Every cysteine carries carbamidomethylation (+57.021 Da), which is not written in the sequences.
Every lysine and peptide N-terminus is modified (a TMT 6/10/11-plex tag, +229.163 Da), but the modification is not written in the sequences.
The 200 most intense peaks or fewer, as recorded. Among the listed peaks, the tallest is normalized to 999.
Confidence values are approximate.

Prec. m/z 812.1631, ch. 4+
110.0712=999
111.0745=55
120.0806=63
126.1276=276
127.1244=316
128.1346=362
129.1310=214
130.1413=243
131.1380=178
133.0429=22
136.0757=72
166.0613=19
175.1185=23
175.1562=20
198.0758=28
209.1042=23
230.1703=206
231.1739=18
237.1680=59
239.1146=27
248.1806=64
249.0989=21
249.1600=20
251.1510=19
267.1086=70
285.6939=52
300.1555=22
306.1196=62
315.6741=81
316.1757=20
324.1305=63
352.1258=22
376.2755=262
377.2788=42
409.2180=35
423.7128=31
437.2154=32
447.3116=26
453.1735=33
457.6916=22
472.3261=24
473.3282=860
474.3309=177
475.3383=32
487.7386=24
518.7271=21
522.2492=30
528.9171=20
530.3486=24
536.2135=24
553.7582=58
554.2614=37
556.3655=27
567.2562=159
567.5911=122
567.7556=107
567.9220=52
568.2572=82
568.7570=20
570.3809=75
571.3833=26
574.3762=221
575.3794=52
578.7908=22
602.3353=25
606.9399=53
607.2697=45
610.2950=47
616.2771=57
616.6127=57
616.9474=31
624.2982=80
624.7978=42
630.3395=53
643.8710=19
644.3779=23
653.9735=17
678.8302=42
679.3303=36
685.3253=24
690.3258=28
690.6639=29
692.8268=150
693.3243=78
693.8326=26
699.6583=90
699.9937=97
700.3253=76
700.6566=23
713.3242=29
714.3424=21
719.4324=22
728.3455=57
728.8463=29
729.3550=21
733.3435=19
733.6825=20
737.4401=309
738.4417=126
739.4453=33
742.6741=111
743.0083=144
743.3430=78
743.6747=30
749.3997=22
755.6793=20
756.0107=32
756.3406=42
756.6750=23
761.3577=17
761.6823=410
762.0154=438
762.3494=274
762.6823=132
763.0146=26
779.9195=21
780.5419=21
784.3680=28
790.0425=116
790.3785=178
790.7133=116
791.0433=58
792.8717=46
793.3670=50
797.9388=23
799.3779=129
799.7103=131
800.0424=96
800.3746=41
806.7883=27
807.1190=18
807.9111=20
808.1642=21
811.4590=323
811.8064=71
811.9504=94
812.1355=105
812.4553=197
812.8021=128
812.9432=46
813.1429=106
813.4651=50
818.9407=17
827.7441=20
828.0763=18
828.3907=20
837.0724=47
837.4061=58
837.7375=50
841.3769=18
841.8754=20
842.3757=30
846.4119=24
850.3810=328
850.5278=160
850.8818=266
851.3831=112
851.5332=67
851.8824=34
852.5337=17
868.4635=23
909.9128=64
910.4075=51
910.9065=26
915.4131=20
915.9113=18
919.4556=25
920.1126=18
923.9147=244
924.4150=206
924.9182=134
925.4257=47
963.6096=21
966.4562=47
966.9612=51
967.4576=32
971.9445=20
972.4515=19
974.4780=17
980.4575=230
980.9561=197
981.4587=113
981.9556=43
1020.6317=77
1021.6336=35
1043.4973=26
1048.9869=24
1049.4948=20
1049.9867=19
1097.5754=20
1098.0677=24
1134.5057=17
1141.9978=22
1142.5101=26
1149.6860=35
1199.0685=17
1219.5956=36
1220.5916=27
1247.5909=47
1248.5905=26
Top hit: REDSEQCIHAEDFIHEGIIYTPK
Est. probability: 0.99
Modifications: only the fixed ones
Elemental formula: C137[13C]8H223N35[15N]2O45S
Bonds covered: 19 of 22
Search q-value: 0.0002
Order not shown by the fragments: R1-D3, S4-E5
Explained peaks: 110.0712 imm. H | 111.0745 imm. H isotope | 120.0806 imm. F | 126.1276 tag reporter | 127.1244 tag reporter | 128.1346 tag reporter | 129.1310 tag reporter | 130.1413 tag reporter | 131.1380 tag reporter | 133.0429 imm. C(cam) | 136.0757 imm. Y | 209.1042 int HA | 230.1703 whole tag | 231.1739 whole tag isotope | 237.1680 y2++ | 239.1146 int HE-CO | 249.0989 int HE-H2O | 251.1510 int IH | 267.1086 int HE | 300.1555 int EGI | 306.1196 int HEG-H2O | 315.6741 b3++ | 316.1757 b3++ isotope | 324.1305 int HEG | 376.2755 y1 | 377.2788 y1 isotope | 423.7128 b5++ | 437.2154 int IHEG | 453.1735 int HAED | 473.3282 y2 | 474.3309 y2 isotope | 475.3383 y2 2nd isotope | 487.7386 b6++ | 528.9171 b11+++ | 556.3655 y3-H2O | 567.2562 b12+++ | 567.5911 b12+++ isotope | 567.9220 b12+++ 2nd isotope | 568.2572 b12+++ 3rd isotope | 574.3762 y3 | 575.3794 y3 isotope | 616.2771 b13+++ | 616.6127 b13+++ isotope | 616.9474 b13+++ 2nd isotope | 624.2982 b8++ | 624.7978 b8++ isotope | 630.3395 b3 | 643.8710 y9++ | 644.3779 y9++ isotope | 653.9735 b14+++ | 692.8268 b9++ | 693.3243 b9++ isotope | 699.6583 b15+++ | 699.9937 b15+++ isotope | 700.3253 b15+++ 2nd isotope | 700.6566 b15+++ 3rd isotope | 719.4324 y4-H2O | 728.3455 b10++ | 728.8463 b10++ isotope | 737.4401 y4 | 738.4417 y4 isotope | 739.4453 y4 2nd isotope | 742.6741 b16+++ | 743.0083 b16+++ isotope | 743.3430 b16+++ 2nd isotope | 743.6747 b16+++ 3rd isotope | 761.6823 b17+++ | 762.0154 b17+++ isotope | 762.3494 b17+++ 2nd isotope | 762.6823 b17+++ 3rd isotope | 792.8717 b11++ | 793.3670 b11++ isotope | 799.3779 b18+++ | 799.7103 b18+++ isotope | 800.0424 b18+++ 2nd isotope | 800.3746 b18+++ 3rd isotope | 807.9111 parent-NH3++++ | 808.1642 parent-NH3++++ isotope | 837.0724 b19+++ | 837.4061 b19+++ isotope | 837.7375 b19+++ 2nd isotope | 841.3769 b12-H2O++ | 841.8754 b12-NH3++ | 842.3757 b12-NH3++ isotope | 846.4119 b5 | 850.3810 b12++ | 850.5278 y5 | 850.8818 b12++ isotope | 851.3831 b12++ 2nd isotope | 851.5332 y5 isotope | 851.8824 b12++ 3rd isotope | 852.5337 y5 2nd isotope | 923.9147 b13++ | 924.4150 b13++ isotope | 924.9182 b13++ 2nd isotope | 925.4257 b13++ 3rd isotope | 963.6096 y6 | 971.9445 b14-NH3++ | 972.4515 b14-NH3++ isotope | 974.4780 b6 | 980.4575 b14++ | 980.9561 b14++ isotope | 981.4587 b14++ 2nd isotope | 981.9556 b14++ 3rd isotope | 1020.6317 y7 | 1021.6336 y7 isotope | 1048.9869 b15++ | 1049.4948 b15++ isotope | 1134.5057 b7 | 1219.5956 a8 | 1220.5916 a8 isotope | 1247.5909 b8 | 1248.5905 b8 isotope

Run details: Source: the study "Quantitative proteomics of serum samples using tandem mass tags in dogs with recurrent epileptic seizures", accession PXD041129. The sample comes from Canis lupus. The protein sample was treated with trypsin for digestion. Recorded on Q Exactive.